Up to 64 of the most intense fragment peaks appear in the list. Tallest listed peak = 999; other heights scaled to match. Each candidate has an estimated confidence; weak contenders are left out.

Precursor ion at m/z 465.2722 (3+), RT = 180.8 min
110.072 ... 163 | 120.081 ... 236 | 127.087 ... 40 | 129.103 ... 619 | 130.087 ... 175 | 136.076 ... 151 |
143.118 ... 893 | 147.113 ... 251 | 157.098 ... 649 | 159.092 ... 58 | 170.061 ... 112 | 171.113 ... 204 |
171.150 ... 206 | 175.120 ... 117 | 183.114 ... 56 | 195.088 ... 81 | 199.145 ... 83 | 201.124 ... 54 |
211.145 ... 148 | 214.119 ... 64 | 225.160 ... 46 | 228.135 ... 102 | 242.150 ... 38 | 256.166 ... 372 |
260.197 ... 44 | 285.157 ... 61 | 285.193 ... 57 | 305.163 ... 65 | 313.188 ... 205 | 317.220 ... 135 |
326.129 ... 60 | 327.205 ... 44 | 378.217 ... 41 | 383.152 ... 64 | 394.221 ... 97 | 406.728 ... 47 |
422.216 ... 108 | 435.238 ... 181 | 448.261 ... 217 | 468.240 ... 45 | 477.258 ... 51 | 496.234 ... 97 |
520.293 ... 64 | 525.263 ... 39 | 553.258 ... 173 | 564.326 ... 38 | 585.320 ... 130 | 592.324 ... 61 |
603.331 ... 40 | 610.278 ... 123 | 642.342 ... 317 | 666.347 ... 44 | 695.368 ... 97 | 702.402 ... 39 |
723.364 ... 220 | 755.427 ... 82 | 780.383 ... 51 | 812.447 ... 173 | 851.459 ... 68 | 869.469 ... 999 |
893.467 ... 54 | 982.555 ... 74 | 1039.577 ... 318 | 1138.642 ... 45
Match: VGVVGLGGLGHMAVK - tentative; VGVVGIGGLGHMGIK - doubtful
Precursor neutral mass: 1392.795 Da
Labelled peaks, taking the likeliest candidate:
- immonium H, 110.072
- a2, 129.103
- y1-NH3, 130.087
- int. GL-CO, 143.118
- y1, 147.113
- b2, 157.098
- int. GL, 171.113
- int. VV-CO, 171.150
- int. GH, 195.088
- int. VV, 199.145
- int. GLG, 228.135
- b3, 256.166
- int. GLGG, 285.157
- int. GVVG, 313.188
- y3, 317.220
- int. GHM, 326.129
- int. VGLG, 327.205
- y7++, 378.217
- y8++, 406.728
- y9++, 435.238
- y4, 448.261
- y11++, 520.293
- y5, 585.320
- y6, 642.342
- y7, 755.427
- y8, 812.447
- y9, 869.469
- y10, 982.555
- y11, 1039.577
- y12, 1138.642

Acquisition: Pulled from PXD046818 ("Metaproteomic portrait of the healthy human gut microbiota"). Experimental condition: organism: human gut metagenome; material: feces; clinical group: healthy. The protease used was trypsin. The mass spectrometer used was orbitrap, with HCD as the fragmentation method.